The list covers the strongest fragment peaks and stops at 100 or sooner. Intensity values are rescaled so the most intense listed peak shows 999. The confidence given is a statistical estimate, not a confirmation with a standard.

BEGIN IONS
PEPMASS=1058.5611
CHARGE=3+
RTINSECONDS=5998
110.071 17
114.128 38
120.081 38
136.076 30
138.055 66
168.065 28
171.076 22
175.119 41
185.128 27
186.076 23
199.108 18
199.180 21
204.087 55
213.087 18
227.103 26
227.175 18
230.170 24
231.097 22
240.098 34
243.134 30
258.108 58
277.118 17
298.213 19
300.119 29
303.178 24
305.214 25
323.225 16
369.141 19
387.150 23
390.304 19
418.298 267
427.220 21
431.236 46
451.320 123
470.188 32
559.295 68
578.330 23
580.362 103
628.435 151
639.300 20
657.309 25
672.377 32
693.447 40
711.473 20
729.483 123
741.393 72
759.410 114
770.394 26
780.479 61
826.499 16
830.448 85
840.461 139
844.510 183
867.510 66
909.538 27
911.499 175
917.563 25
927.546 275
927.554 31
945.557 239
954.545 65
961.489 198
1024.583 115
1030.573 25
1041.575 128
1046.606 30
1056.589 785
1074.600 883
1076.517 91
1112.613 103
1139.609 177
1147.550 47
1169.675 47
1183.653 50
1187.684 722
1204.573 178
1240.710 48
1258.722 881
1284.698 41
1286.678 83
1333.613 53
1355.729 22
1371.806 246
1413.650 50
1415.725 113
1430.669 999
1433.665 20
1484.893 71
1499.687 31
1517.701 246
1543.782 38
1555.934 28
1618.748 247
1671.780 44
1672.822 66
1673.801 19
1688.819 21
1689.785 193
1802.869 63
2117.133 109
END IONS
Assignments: 175.119 y(1), 185.128 internal LA, 199.108 internal PE-CO, 199.180 internal LI-CO, 213.087 internal TE-H2O, 227.103 internal PE, 227.175 internal LI, 231.097 internal TE, 240.098 internal EGA-H2O, 243.134 internal EL, 258.108 internal EGA, 298.213 internal LAL, 303.178 y(2), 305.214 cleaved tag, 390.304 a(1), 418.298 b(1), 427.220 internal PLTD, 431.236 y(3), 470.188 internal PEGAD, 559.295 y(4), 628.435 b(3), 657.309 internal PLTDTE, 672.377 y(5), 711.473 b(4)-H2O, 729.483 b(4), 741.393 y(6)-H2O, 759.410 y(6), 826.499 b(5)-H2O, 830.448 y(7), 844.510 b(5), 917.563 a(6), 927.546 b(6)-H2O, 945.557 b(6), 961.489 y(8), 1046.606 a(7), 1056.589 b(7)-H2O, 1074.600 b(7), 1076.517 y(9), 1147.550 y(10), 1169.675 b(8)-H2O, 1187.684 b(8), 1204.573 y(11), 1240.710 b(9)-H2O, 1258.722 b(9), 1333.613 y(12), 1371.806 b(10), 1413.650 y(13)-NH3, 1430.669 y(13), 1484.893 b(11), 1499.687 y(14)-H2O, 1517.701 y(14), 1555.934 b(12), 1618.748 y(15), 1671.780 y(16)-H2O, 1689.785 y(16), 1802.869 y(17)
Sequence: (+304.21)-LPLTDTELALIATSPEGADMASLQQQR
Confidence: 0.99
PTMs: a TMTpro tag on the N-terminus | Explained intensity: 77% | From protein: Perilipin (Plin3, A0A8I6A147) | Protein positions: 214-240 | Species: Rattus norvegicus

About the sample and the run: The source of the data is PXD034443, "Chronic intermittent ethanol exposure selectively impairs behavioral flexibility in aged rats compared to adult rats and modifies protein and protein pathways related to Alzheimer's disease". The sample derives from Rattus norvegicus. Conditions of this sample: material: hippocampus; time: young adult (8 weeks old at start); tmt mix: ethanol gavage and water gavage rats; fraction: 24. The sample was digested using trypsin. What were the spectra measured on? Q Exactive HF.